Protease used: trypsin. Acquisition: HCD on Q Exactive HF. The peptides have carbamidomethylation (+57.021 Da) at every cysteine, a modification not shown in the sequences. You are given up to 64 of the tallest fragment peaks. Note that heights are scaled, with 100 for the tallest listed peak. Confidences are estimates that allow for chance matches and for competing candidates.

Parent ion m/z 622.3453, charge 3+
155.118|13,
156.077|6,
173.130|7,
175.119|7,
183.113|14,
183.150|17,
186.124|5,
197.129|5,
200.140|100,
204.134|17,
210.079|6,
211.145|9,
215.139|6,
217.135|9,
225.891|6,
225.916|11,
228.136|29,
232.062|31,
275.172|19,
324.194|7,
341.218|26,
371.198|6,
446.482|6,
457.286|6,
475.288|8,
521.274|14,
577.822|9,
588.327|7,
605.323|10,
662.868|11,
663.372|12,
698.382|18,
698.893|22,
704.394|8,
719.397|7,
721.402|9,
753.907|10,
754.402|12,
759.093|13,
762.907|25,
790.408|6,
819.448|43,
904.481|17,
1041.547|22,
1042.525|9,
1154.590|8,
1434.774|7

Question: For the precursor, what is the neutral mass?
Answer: That works out to 1864.014 Da: (m/z − 1.00728) × 3.

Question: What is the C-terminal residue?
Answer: Lysine, K.

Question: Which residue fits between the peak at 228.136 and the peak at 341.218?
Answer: A gap of 113.082 fits leucine or isoleucine (L/I), residue mass 113.084.

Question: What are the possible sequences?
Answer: NLLEAGLLHNDVTTVAGK 99%

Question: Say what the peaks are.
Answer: 204.134 is y2, 275.172 is y3, 475.288 is y5, 904.481 is y9, 1041.547 is y10, 521.274 is y10++, 577.822 is y11++, 662.868 is y13++, 698.382 is y14++, 762.907 is y15++, 819.448 is y16++, 228.136 is b2, 341.218 is b3, 186.124 is y2-H2O, 753.907 is y15-H2O++, 754.402 is y15-NH3++, 324.194 is b3-NH3, 200.140 is a2, 663.372 is y13++ isotope

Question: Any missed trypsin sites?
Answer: Zero missed sites.

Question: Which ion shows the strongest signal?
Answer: m/z 200.140 = a2; the first 2 residues (NL), charge 1+, minus CO.

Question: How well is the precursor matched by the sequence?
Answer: theoretical_mz=622.3424; error=+4.6 ppm.

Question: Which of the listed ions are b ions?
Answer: b2 and b3.